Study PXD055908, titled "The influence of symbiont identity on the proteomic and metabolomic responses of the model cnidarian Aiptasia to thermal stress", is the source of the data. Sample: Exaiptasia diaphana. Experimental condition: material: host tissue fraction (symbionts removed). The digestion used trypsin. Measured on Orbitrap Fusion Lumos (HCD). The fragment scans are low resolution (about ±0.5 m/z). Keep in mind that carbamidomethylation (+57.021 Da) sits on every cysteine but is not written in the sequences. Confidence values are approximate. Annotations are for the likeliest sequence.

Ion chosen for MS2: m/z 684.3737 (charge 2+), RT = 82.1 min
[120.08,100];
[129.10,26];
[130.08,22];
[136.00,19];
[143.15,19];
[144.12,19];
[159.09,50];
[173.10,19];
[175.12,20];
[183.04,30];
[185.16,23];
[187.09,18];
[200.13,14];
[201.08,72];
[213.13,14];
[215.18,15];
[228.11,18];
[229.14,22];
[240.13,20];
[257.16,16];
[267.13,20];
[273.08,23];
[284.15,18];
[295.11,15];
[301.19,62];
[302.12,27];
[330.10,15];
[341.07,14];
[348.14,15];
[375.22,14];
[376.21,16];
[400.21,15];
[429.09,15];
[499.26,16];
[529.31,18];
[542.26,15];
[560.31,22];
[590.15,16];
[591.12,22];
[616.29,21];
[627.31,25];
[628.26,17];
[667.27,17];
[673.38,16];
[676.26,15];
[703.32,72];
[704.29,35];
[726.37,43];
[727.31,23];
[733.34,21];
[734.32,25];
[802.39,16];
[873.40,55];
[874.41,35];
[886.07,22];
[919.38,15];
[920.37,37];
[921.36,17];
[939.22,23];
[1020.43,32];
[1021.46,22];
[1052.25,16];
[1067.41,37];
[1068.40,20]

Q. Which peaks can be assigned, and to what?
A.
* 301.19 = y_3
* 400.21 = y_4
* 499.26 = y_5
* 627.31 = y_6
* 726.37 = y_7
* 873.40 = y_8
* 1020.43 = y_9
* 201.08 = b_2
* 348.14 = b_3
* 1067.41 = b_9
* 129.10 = y_1-H2O
* 284.15 = y_3-NH3
* 183.04 = b_2-H2O
* 330.10 = b_3-H2O
* 173.10 = a_2
* 120.08 = immonium F
* 727.31 = y_7 isotope
* 874.41 = y_8 isotope
* 1021.46 = y_9 isotope
* 1068.40 = b_9 isotope

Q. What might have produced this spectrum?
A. EAFFFVQVVGPK - 0.99

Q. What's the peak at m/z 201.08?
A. Peak m/z 201.08 -> b_2: the first 2 residues (EA), charge 1+.